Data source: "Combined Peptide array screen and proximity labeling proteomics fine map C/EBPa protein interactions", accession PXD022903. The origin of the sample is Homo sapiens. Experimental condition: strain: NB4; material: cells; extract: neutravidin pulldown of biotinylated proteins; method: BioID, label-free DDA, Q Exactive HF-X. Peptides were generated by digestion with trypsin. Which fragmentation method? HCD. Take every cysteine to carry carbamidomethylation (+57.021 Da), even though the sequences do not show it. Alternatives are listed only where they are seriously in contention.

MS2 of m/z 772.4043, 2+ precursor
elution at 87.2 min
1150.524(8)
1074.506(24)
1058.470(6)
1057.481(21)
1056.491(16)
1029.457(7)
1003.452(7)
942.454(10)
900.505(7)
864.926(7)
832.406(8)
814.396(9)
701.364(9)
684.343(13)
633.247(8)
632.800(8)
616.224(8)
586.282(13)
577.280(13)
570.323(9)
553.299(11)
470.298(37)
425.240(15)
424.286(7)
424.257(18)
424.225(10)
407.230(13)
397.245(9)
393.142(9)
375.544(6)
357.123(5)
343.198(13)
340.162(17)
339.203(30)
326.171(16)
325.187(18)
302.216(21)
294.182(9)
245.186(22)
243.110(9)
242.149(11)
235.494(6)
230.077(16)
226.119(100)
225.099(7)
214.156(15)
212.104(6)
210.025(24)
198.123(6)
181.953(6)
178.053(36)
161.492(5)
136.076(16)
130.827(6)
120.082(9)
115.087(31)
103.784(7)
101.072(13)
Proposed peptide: QLTVQMMQNPQIL
Estimated probability: 0.99
Could also be: none
Modifications: none | Formula: C66H114N18O20S2 | Cleavages seen: 7 of 12 | From protein: Nucleosome assembly protein 1-like 1 (NAP1L1, P55209) | Protein positions: 37-49 | Residues the ladder does not order: Q1-L2, V4-Q5, Q8-N9, P10-Q11
Peak annotations:
  101.072 a1
  214.156 a2
  242.149 b2
  245.186 y2
  325.187 b3-H2O
  326.171 b3-NH3
  339.203 PQI internal
  340.162 QNP internal
  343.198 b3
  424.257 b4-H2O
  425.240 b4-NH3
  470.298 y4
  553.299 b5-NH3
  570.323 b5
  684.343 b6-NH3
  701.364 b6
  814.396 b7-H2O
  832.406 b7
  942.454 b8-H2O
  1056.491 b9-H2O
  1057.481 b9-NH3
  1074.506 b9